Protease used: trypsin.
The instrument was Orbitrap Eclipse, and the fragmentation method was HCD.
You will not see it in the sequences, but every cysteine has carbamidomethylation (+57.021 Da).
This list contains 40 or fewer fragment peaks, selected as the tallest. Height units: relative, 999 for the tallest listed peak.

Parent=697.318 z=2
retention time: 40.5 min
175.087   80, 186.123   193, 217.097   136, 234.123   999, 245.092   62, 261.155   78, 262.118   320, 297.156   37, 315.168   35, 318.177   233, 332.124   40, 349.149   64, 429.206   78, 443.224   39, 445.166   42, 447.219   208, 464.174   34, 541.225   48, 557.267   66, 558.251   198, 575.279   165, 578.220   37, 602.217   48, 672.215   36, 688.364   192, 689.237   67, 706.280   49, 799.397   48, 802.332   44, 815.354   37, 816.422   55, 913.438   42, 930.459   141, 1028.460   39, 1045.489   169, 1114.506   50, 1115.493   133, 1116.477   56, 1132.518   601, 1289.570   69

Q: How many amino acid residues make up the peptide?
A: 12 residues long.

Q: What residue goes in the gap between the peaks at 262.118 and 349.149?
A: The separation is 87.031, consistent with serine (S) at residue mass 87.032.

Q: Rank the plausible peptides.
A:
  NFSDNQLQEGKN	99%

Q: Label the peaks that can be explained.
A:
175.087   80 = ?, 186.123   193 = internal GK, 217.097   136 = ?, 234.123   999 = a2+, 245.092   62 = b2-NH3+, 261.155   78 = y2+, 262.118   320 = b2+, 297.156   37 = internal EGK-H2O, 315.168   35 = internal EGK, 318.177   233 = y3+, 332.124   40 = b3-NH3+, 349.149   64 = b3+, 429.206   78 = y4-H2O+, 443.224   39 = internal QEGK, 445.166   42 = internal SDNQ, 447.219   208 = y4+, 464.174   34 = b4+, 541.225   48 = ?, 557.267   66 = y5-H2O+, 558.251   198 = y5-NH3+, 575.279   165 = y5+, 578.220   37 = b5+, 602.217   48 = ?, 672.215   36 = ?, 688.364   192 = y6+, 689.237   67 = ?, 706.280   49 = b6+, 799.397   48 = y7-NH3+, 802.332   44 = b7-NH3+, 815.354   37 = ?, 816.422   55 = y7+, 913.438   42 = y8-NH3+, 930.459   141 = y8+, 1028.460   39 = y9-NH3+, 1045.489   169 = y9+, 1114.506   50 = y10-H2O+, 1115.493   133 = ?, 1116.477   56 = ?, 1132.518   601 = y10+, 1289.570   69 = ?

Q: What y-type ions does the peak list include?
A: y2, y3, y4, y5, y6, y7, y8, y9 and y10.

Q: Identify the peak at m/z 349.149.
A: Assignment for m/z 349.149: b3+, i.e. the first 3 residues (NFS), charge 1+.